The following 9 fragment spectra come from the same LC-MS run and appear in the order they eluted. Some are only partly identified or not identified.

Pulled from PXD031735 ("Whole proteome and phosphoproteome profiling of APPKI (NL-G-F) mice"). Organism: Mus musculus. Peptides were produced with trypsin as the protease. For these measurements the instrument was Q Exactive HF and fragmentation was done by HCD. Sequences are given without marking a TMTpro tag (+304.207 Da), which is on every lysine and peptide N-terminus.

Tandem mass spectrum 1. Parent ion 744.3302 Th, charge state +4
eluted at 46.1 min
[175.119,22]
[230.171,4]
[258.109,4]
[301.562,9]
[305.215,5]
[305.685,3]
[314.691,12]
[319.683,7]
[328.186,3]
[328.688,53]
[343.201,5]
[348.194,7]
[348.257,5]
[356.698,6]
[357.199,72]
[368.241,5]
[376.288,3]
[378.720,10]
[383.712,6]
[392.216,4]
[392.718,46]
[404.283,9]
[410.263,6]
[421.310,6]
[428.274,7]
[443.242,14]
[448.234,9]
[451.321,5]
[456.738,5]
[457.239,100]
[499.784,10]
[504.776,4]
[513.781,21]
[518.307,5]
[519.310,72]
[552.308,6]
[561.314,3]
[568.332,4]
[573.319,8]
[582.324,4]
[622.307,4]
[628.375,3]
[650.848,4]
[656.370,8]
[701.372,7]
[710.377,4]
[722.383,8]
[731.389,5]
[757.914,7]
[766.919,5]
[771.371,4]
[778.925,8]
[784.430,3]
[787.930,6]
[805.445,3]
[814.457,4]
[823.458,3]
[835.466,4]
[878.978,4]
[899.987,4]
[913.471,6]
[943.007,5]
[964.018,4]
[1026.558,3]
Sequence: VDHGAEIITQS[+79.9663]PSRS[+79.9663]S[+79.9663]VAS[+79.9663]PRR
Confidence in the match: unlikely
Also possible: VDHGAEIITQS[+79.9663]PS[+79.9663]RS[+79.9663]SVAS[+79.9663]PRR [unlikely]; VDHGAEIITQS[+79.9663]PS[+79.9663]RSS[+79.9663]VAS[+79.9663]PRR [unlikely]; VDHGAEIIT[+79.9663]QS[+79.9663]PSRS[+79.9663]SVAS[+79.9663]PRR [unlikely]
Too few site-determining ions to place the modification firmly.
Annotation, assuming the first: [(175.12, "y1"), (258.11, "internal-GAE"), (305.22, "cleaved tag"), (319.68, "b3-H2O++"), (328.69, "b3++"), (348.19, "b4-H2O++"), (357.20, "b4++"), (376.29, "a1"), (383.71, "b5-H2O++"), (392.72, "b5++"), (404.28, "b1"), (410.26, "y3-H2O"), (428.27, "y3"), (448.23, "b6-H2O++"), (457.24, "b6++"), (504.78, "b7-H2O++"), (513.78, "b7++"), (519.31, "b2"), (561.31, "b8-H2O++"), (568.33, "y5-H3PO4"), (628.38, "a3"), (656.37, "b3"), (784.43, "b5"), (913.47, "b6"), (1026.56, "b7")]

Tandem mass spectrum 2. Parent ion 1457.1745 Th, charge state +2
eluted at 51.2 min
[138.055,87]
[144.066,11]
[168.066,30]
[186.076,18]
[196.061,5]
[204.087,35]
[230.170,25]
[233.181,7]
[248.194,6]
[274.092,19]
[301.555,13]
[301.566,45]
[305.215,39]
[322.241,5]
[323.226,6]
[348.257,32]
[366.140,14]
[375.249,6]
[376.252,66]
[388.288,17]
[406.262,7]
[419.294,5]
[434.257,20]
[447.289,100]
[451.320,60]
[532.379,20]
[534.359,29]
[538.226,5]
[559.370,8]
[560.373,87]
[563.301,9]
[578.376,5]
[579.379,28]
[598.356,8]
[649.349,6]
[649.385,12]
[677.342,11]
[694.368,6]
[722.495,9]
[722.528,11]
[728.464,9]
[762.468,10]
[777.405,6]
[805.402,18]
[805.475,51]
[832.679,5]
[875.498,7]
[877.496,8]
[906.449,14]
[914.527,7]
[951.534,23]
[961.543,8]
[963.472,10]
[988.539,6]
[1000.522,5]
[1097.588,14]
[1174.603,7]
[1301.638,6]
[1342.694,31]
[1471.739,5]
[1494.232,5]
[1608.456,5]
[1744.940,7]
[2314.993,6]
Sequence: EENQTGPTTT[+79.9663]PSDTQDLDM[+15.9949]K at M+1
Confidence in the match: unlikely
Also possible: EENQTGPTTTPSDT[+79.9663]QDLDM[+15.9949]K at M+1 [unlikely]; EENQTGPT[+79.9663]TTPSDTQDLDM[+15.9949]K at M+1 [unlikely]; EENQTGPTT[+79.9663]TPSDTQDLDM[+15.9949]K at M+1 [unlikely]
Too few site-determining ions to place the modification firmly.
Annotation, assuming the first: [(305.22, "cleaved tag"), (406.26, "a1"), (434.26, "b1"), (451.32, "y1"), (534.36, "y2-CH4SO"), (563.30, "b2"), (598.36, "y2"), (649.35, "a3"), (649.39, "y3-CH4SO"), (677.34, "b3"), (762.47, "y4-CH4SO"), (777.41, "a4"), (805.40, "b4"), (877.50, "y5-CH4SO"), (906.45, "b5"), (963.47, "b6"), (2314.99, "b18")]

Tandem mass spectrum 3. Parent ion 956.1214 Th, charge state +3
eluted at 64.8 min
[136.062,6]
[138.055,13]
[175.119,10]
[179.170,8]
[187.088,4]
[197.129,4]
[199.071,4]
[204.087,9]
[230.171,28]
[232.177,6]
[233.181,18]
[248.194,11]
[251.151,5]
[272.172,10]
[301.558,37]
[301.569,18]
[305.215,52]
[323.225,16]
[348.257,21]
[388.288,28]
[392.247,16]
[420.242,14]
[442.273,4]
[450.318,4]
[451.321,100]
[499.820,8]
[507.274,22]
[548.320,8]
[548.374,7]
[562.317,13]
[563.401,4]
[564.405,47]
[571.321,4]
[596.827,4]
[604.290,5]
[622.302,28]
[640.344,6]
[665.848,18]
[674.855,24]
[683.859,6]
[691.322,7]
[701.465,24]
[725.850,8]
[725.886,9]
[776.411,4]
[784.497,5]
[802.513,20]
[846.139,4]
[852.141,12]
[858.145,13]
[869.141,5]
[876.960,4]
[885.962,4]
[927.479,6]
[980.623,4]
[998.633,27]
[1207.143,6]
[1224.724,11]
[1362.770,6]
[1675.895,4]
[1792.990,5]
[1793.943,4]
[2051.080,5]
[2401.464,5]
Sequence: SDDS[+79.9663]KSS[+79.9663]S[+79.9663]PEPVTHLK
Confidence in the match: possible
Also possible: SDDS[+79.9663]KS[+79.9663]SS[+79.9663]PEPVTHLK [unlikely]; SDDSKS[+79.9663]S[+79.9663]S[+79.9663]PEPVTHLK [unlikely]; SDDS[+79.9663]KS[+79.9663]S[+79.9663]SPEPVTHLK [unlikely]
Too few site-determining ions to place the modification firmly.
Species: Mus musculus
Annotation, assuming the first: [(305.22, "cleaved tag"), (392.25, "b1"), (451.32, "y1"), (499.82, "y6++"), (507.27, "b2"), (548.32, "internal-PVTHL"), (562.32, "b5-H3PO4++"), (564.41, "y2"), (604.29, "b3-H2O"), (622.30, "b3"), (691.32, "b4-H3PO4"), (701.47, "y3"), (784.50, "y4-H2O"), (802.51, "y4"), (980.62, "y6-H2O"), (998.63, "y6"), (1224.72, "y8")]

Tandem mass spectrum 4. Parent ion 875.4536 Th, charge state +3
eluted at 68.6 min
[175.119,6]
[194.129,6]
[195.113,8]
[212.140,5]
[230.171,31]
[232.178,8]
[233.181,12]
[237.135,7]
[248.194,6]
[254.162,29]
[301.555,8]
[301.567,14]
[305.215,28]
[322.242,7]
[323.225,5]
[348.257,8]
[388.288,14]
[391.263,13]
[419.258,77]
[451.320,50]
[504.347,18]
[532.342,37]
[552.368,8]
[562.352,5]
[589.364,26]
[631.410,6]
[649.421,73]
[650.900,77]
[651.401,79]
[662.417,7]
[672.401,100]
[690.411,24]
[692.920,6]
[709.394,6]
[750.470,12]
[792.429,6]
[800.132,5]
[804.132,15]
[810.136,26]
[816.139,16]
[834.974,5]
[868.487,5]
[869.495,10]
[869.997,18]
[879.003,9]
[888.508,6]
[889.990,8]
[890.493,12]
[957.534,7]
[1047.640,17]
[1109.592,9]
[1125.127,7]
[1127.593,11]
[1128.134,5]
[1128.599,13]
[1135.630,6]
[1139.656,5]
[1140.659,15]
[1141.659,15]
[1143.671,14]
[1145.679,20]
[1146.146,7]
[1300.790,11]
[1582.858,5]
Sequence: NLGTPTS[+79.9663]ST[+79.9663]PRPSITPTK at M+1
Confidence in the match: possible
Also possible: NLGTPTSS[+79.9663]T[+79.9663]PRPSITPTK at M+1 [unlikely]; NLGTPTS[+79.9663]S[+79.9663]TPRPSITPTK at M+1 [unlikely]
Too few site-determining ions to place the modification firmly.
Annotation, assuming the first: [(254.16, "internal-PR"), (305.22, "cleaved tag"), (391.26, "a1"), (419.26, "b1"), (451.32, "y1"), (504.35, "a2"), (532.34, "b2"), (552.37, "y2"), (589.36, "b3"), (631.41, "y3-H2O"), (649.42, "y3"), (650.90, "y9++"), (651.40, "y9++ M+1"), (662.42, "a4"), (672.40, "b4-H2O"), (690.41, "b4"), (750.47, "y4"), (888.51, "b6"), (957.53, "b7-H3PO4"), (1047.64, "y7"), (1300.79, "y9")]

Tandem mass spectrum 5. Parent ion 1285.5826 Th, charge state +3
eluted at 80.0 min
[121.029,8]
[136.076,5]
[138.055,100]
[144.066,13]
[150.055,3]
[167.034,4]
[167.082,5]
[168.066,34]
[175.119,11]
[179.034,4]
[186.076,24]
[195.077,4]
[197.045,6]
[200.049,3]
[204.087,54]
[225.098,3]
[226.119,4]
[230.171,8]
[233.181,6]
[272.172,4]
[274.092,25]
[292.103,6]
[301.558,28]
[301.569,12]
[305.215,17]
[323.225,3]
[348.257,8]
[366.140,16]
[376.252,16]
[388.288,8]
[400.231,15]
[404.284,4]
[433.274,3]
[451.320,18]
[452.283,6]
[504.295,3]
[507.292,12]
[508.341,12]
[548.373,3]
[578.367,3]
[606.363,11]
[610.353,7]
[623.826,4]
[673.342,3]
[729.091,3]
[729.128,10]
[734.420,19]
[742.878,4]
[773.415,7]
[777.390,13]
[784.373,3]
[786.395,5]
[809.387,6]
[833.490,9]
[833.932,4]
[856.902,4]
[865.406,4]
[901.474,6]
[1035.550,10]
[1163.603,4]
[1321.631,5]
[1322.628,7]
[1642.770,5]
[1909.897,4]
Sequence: AMVQVSDQT[+79.9663]M[+15.9949]HSIPTSPSHGSAAAYQGFS[+79.9663]PQR at M+1
Confidence in the match: possible
Also possible: AMVQVSDQTM[+15.9949]HS[+79.9663]IPTSPSHGSAAAYQGFS[+79.9663]PQR at M+1 [unlikely]
Too few site-determining ions to place the modification firmly.
Species: Mus musculus
Annotation, assuming the first: [(136.08, "imm Y"), (175.12, "y1"), (305.22, "cleaved tag"), (348.26, "a1"), (376.25, "b1"), (400.23, "y3"), (507.29, "b2"), (578.37, "a3"), (606.36, "b3"), (673.34, "y6-H3PO4"), (734.42, "b4"), (809.39, "b12-H3PO4++"), (833.49, "b5"), (865.41, "y17-H3PO4++"), (1035.55, "b7"), (1163.60, "b8"), (1321.63, "y13-H3PO4"), (1322.63, "y13-H3PO4 M+1"), (1642.77, "y16-H3PO4")]

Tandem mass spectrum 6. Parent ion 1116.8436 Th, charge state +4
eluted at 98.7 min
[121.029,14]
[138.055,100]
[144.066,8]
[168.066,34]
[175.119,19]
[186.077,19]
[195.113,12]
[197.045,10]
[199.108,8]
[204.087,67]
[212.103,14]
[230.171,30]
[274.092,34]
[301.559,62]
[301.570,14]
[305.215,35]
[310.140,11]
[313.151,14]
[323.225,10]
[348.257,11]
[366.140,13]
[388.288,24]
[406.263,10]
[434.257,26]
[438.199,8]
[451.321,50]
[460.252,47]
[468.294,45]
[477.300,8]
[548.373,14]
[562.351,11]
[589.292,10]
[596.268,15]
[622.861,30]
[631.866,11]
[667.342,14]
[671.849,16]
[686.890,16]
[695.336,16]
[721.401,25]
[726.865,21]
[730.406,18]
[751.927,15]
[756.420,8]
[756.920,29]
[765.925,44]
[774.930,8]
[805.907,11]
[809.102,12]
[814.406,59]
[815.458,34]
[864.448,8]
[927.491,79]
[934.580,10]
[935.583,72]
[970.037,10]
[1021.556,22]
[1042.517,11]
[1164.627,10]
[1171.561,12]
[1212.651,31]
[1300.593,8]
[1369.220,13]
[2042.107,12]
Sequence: EKS[+79.9663]PPDQSAVPNTPPSTPVKLEEDLPQEPTSR at M+1
Confidence in the match: likely
Also possible: EKS[+79.9663]PPDQSAVPN[+0.9840]TPPSTPVKLEEDLPQEPTSR [unlikely]
Either deamidation, or the instrument picked a heavier isotope.
Species: Mus musculus
Annotation, assuming the first: [(175.12, "y1"), (195.11, "internal-PP"), (199.11, "internal-TP"), (212.10, "internal-PN"), (305.22, "cleaved tag"), (310.14, "internal-PPD"), (313.15, "internal-PNT"), (406.26, "a1"), (434.26, "b1"), (438.20, "internal-PPDQ"), (460.25, "y4"), (468.29, "b3-H3PO4++"), (589.29, "y5"), (596.27, "internal-PPDQSA"), (622.86, "b6-H3PO4++"), (671.85, "b6++"), (686.89, "b7-H3PO4++"), (730.41, "b8-H3PO4++"), (765.93, "b9-H3PO4++"), (805.91, "b9-H2O++"), (814.41, "y7"), (815.46, "b10-H3PO4++"), (864.45, "b10++"), (927.49, "y8"), (935.58, "b3-H3PO4"), (1021.56, "y15++"), (1042.52, "y9"), (1171.56, "y10"), (1212.65, "y19++"), (1300.59, "y11"), (2042.11, "y15")]

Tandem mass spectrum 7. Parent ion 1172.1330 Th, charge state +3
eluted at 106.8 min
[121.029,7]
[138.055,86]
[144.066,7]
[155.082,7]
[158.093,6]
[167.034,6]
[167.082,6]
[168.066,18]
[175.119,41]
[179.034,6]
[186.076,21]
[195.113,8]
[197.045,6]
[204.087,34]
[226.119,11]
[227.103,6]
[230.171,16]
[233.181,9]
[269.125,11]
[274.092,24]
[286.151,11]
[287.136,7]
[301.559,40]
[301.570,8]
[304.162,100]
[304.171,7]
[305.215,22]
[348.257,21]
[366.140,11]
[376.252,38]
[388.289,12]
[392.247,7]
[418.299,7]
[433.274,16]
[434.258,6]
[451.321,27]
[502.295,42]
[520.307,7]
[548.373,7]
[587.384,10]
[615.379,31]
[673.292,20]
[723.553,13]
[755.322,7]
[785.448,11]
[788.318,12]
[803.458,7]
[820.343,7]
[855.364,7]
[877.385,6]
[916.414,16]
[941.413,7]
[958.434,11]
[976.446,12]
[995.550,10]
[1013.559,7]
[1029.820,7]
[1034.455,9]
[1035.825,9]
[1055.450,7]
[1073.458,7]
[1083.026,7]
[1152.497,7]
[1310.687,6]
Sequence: AGS[+79.9663]ISTLDS[+79.9663]LDFARY[+79.9663]S[+79.9663]DDGNRETDER
Confidence in the match: unlikely
Also possible: AGS[+79.9663]ISTLDS[+79.9663]LDFARYS[+79.9663]DDGNRET[+79.9663]DER [unlikely]; AGS[+79.9663]ISTLDS[+79.9663]LDFARY[+79.9663]SDDGNRET[+79.9663]DER [unlikely]; AGSIS[+79.9663]TLDS[+79.9663]LDFARY[+79.9663]S[+79.9663]DDGNRETDER [unlikely]
Too few site-determining ions to place the modification firmly.
Annotation, assuming the first: [(158.09, "y1-NH3"), (175.12, "y1"), (286.15, "y2-H2O"), (287.14, "y2-NH3"), (304.16, "y2"), (305.22, "cleaved tag"), (348.26, "a1"), (376.25, "b1"), (433.27, "b2"), (502.30, "b3-H3PO4"), (615.38, "b4-H3PO4"), (803.46, "b6-H3PO4"), (958.43, "y8-H2O"), (976.45, "y8"), (1073.46, "y9-H2O")]

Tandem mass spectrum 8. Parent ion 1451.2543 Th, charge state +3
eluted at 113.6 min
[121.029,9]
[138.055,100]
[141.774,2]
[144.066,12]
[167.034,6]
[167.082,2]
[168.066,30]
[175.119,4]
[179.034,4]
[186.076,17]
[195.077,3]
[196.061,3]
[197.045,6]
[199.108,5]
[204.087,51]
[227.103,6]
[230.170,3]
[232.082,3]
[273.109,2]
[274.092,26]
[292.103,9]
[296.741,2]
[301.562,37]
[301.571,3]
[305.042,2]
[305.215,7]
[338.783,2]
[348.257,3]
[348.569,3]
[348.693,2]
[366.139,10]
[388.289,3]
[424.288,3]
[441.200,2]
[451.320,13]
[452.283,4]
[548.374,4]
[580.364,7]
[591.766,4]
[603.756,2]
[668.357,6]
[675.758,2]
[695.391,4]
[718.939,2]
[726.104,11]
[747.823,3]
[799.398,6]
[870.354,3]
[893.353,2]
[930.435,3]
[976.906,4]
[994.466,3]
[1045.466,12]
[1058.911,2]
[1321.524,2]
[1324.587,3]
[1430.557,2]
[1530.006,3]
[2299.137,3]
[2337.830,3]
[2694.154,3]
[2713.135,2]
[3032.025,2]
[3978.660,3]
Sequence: FSEMMDHM[+15.9949]GGDEDVDLPEVDGADDDSQDS[+79.9663]DDEK at M+2
Confidence in the match: likely
Also possible: FSEMMDHM[+15.9949]GGDEDVDLPEVDGADDDS[+79.9663]QDSDDEK at M+2 [unlikely]
Too few site-determining ions to place the modification firmly.
Species: Mus musculus
Annotation, assuming the first: [(305.22, "cleaved tag"), (424.29, "a1"), (451.32, "y1"), (452.28, "b1"), (580.36, "y2"), (591.77, "b7++"), (668.36, "b3"), (695.39, "y3"), (799.40, "b4"), (930.44, "b5"), (994.47, "y6-H3PO4"), (1045.47, "b6"), (1324.59, "y9-H3PO4"), (2694.15, "y22-H3PO4")]

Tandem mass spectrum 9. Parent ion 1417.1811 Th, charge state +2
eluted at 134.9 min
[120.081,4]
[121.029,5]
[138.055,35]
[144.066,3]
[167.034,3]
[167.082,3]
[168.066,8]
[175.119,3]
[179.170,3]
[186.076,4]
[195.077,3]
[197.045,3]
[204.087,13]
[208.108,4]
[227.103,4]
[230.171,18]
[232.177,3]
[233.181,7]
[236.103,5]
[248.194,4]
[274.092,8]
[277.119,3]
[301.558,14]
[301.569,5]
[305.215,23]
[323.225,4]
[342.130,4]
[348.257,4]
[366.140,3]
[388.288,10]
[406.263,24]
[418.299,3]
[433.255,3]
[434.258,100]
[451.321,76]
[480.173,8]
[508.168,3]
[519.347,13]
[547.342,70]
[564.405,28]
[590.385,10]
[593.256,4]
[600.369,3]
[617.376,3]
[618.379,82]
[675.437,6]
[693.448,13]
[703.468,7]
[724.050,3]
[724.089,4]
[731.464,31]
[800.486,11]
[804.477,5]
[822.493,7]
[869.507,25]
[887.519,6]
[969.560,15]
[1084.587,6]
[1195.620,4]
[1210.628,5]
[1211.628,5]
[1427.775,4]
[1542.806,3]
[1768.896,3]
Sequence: ELALSS[+79.9663]PEDLT[+79.9663]QDFEELK at M+1
Confidence in the match: possible
Also possible: ELALS[+79.9663]SPEDLT[+79.9663]QDFEELK at M+1 [unlikely]; ELALS[+79.9663]S[+79.9663]PEDLTQDFEELK at M+1 [unlikely]
Too few site-determining ions to place the modification firmly.
Species: Mus musculus
Annotation, assuming the first: [(120.08, "imm F"), (227.10, "internal-PE"), (277.12, "internal-FE"), (305.22, "cleaved tag"), (342.13, "internal-PED"), (406.26, "a1"), (434.26, "b1"), (451.32, "y1"), (519.35, "a2"), (547.34, "b2"), (564.41, "y2"), (590.39, "a3"), (600.37, "b3-H2O"), (618.38, "b3"), (675.44, "y3-H2O"), (693.45, "y3"), (703.47, "a4"), (731.46, "b4"), (800.49, "b5-H2O"), (804.48, "y4-H2O"), (822.49, "y4"), (887.52, "b6-H3PO4"), (969.56, "y5"), (1084.59, "y6"), (1195.62, "y7-NH3")]